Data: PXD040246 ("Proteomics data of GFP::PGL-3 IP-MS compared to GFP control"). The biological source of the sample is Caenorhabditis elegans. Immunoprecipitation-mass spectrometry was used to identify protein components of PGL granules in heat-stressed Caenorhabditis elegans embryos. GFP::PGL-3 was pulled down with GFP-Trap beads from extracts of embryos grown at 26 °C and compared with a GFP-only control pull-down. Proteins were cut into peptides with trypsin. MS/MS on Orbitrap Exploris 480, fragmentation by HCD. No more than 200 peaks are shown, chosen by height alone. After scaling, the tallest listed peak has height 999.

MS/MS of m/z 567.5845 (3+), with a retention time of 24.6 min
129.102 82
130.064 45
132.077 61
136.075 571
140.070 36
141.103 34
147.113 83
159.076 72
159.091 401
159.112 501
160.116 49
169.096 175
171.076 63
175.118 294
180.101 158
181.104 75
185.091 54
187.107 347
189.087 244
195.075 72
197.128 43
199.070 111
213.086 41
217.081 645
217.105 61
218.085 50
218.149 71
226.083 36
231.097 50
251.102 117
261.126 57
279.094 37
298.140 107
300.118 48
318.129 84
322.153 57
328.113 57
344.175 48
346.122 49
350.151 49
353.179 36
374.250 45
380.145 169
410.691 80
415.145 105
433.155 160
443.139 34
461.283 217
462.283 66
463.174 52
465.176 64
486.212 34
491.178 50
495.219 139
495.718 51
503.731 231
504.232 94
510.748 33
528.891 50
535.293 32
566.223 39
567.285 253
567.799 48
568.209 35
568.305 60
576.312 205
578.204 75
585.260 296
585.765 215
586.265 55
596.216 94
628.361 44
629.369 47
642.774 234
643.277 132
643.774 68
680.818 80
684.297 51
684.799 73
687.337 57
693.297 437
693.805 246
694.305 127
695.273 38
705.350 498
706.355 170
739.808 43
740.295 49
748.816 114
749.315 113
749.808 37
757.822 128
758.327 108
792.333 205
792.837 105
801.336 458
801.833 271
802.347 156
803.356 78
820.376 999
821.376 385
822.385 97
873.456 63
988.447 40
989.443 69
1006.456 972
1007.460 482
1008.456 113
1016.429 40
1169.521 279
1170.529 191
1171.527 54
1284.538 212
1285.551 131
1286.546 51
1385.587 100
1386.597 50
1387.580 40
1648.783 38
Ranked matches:
1. VSETDYWDEDSAKR | 99%
Modifications: none
Theoretical neutral mass: 1699.7326 Da
Backbone bonds with an ion: 12 of 13
Organism: Caenorhabditis elegans
Precursor neutral mass: 1699.732 Da
Fragment matches:
136.08 → imm. Y
159.08 → int. SA
159.09 → imm. W
159.11 → a2
160.12 → a2 13C
169.10 → b2-H2O
175.12 → y1
187.11 → b2
189.09 → int. SE-CO
199.07 → int. SE-H2O
213.09 → int. ET-H2O
217.08 → int. SE
218.09 → int. SE 13C
231.10 → int. ET
251.10 → int. DY-CO
279.09 → int. DY
298.14 → b3-H2O
300.12 → int. SET-H2O
318.13 → int. SET
322.15 → int. YW-CO
328.11 → int. ETD-H2O
344.18 → y6-H2O 2+
346.12 → int. ETD
350.15 → int. YW
353.18 → y6 2+
374.25 → y3
380.15 → int. TDY
410.69 → y7 2+
433.16 → int. SETD
461.28 → y4
462.28 → y4 13C
465.18 → int. DYW
495.22 → y8-NH3 2+
495.72 → y8-NH3 2+ 13C
503.73 → y8 2+
504.23 → y8 2+ 13C
566.22 → int. TDYW
576.31 → y5
585.26 → y9 2+
585.77 → y9 2+ 13C
586.27 → y9 2+ 13C2
642.77 → y10 2+
643.28 → y10 2+ 13C
643.77 → y10 2+ 13C2
684.30 → y11-H2O 2+
684.80 → y11-H2O 2+ 13C
687.34 → y6-H2O
693.30 → y11 2+
693.81 → y11 2+ 13C
694.31 → y11 2+ 13C2
705.35 → y6
706.36 → y6 13C
748.82 → y12-H2O 2+
749.32 → y12-H2O 2+ 13C
757.82 → y12 2+
758.33 → y12 2+ 13C
792.33 → y13-H2O 2+
792.84 → y13-H2O 2+ 13C
801.34 → y13 2+
801.83 → y13 2+ 13C
820.38 → y7
821.38 → y7 13C
822.39 → y7 13C2
988.45 → y8-H2O
1006.46 → y8
1007.46 → y8 13C
1008.46 → y8 13C2
1169.52 → y9
1170.53 → y9 13C
1171.53 → y9 13C2
1284.54 → y10
1285.55 → y10 13C
1286.55 → y10 13C2
1385.59 → y11
1386.60 → y11 13C